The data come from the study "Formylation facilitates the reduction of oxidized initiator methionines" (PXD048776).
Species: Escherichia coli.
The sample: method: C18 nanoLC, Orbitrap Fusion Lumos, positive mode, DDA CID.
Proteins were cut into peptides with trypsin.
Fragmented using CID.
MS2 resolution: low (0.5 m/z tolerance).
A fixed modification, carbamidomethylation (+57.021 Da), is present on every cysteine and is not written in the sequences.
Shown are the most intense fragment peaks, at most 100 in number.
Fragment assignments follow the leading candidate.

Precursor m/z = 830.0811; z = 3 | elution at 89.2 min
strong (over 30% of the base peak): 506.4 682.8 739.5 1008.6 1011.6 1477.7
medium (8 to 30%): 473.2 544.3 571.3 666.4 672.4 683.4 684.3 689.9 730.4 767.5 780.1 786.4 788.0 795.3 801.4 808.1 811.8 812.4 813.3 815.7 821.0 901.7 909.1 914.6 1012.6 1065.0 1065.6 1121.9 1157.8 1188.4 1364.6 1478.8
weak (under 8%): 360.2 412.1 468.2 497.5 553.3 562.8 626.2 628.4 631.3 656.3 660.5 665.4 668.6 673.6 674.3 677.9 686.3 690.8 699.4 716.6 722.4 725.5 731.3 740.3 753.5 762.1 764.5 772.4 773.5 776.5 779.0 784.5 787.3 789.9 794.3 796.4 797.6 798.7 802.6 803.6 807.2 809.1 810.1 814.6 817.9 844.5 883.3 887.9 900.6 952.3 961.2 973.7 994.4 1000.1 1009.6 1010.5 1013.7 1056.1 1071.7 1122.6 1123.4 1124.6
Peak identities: 360.2 [y3 +NAR]; 473.2 [y4 +I]; 544.3 [y5 +A]; 672.4 [y6 +Q]; 801.4 [y7 +E]; 914.6 [y8 +L]; 1011.6 [y9 +P]; 506.4 [y9^2]; 994.4 [b8]; 1123.4 [b9 +E]; 1364.6 [b11 +QL]; 682.8 [b11^2]; 1477.7 [b12 +L]; 739.5 [b12^2]; 788.0 [b13^2 +P]; 844.5 [b14^2 +L]; 909.1 [b15^2 +E]; 1008.6 [b17^2 +QA]; 1065.0 [b18^2 +I]; 1157.8 [b20^2 +NA]; 730.4 [b12-H2O^2]; 1121.9 [y19^2 or b19^2]; 673.6 [y6 iso1]; 802.6 [y7 iso1]; 1012.6 [y9 iso1]; 1478.8 [b12 iso1]
Shortlist:
  VFFTCDSHEQLLPLEQAINAR: confident
Modified residues: only the fixed ones; Chemical formula: C110H170N30O34S; Calculated mass: 2487.2216 Da; Explained intensity: 50%; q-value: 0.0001; Source protein: Pyridoxal phosphate phosphatase YigL (yigL, Q8X8L6); Organism: Escherichia coli; Order not fixed by the main ion series: V1-H8, Q10-L11, N19-A20